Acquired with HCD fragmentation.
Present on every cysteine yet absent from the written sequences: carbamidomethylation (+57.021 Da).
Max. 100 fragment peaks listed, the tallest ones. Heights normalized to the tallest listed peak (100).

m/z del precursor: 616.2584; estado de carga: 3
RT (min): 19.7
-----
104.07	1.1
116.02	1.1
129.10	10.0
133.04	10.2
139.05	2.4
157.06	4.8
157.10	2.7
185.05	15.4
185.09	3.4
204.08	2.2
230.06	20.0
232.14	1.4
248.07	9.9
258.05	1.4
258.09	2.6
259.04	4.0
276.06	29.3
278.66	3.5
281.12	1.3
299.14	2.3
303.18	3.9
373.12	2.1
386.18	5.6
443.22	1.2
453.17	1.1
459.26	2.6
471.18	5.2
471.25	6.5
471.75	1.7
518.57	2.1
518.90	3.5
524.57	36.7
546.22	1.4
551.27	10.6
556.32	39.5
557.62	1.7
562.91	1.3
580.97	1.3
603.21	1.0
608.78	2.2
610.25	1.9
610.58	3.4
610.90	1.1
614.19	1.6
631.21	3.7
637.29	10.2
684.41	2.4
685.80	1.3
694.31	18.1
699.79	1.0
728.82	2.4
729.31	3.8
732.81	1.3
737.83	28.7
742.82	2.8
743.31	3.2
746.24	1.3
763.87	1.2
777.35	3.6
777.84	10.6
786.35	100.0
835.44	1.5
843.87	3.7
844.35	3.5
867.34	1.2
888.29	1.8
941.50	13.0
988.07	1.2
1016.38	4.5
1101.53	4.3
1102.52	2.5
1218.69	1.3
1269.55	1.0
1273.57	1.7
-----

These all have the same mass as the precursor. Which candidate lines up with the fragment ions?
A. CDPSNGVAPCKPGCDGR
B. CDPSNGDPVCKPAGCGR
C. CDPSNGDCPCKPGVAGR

Result: C, CDPSNGDCPCKPGVAGR.

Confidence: 0.99
Explained peaks:
129.10	internal-GV-CO
133.04	a1
157.10	internal-GV
185.09	internal-PS
232.14	y2
248.07	a2
258.05	b2-H2O
258.09	internal-CP
276.06	b2
278.66	y6++
281.12	internal-PSN-H2O
299.14	internal-PSN
303.18	y3
373.12	b3
386.18	internal-PCK
459.26	y5
471.18	internal-PSNGD
471.25	y9++
524.57	y15+++
551.27	y10++
556.32	y6
562.91	y16+++
608.78	y11++
610.25	precursor-H2O+++
610.58	precursor-NH3+++
614.19	b6-NH3
631.21	b6
637.29	y12++
684.41	y7
685.80	y13-NH3++
694.31	y13++
728.82	y14-H2O++
729.31	y14-NH3++
737.83	y14++
746.24	b7
777.35	y15-H2O++
777.84	y15-NH3++
786.35	y15++
843.87	y16++
941.50	y9
1101.53	y10
1273.57	y12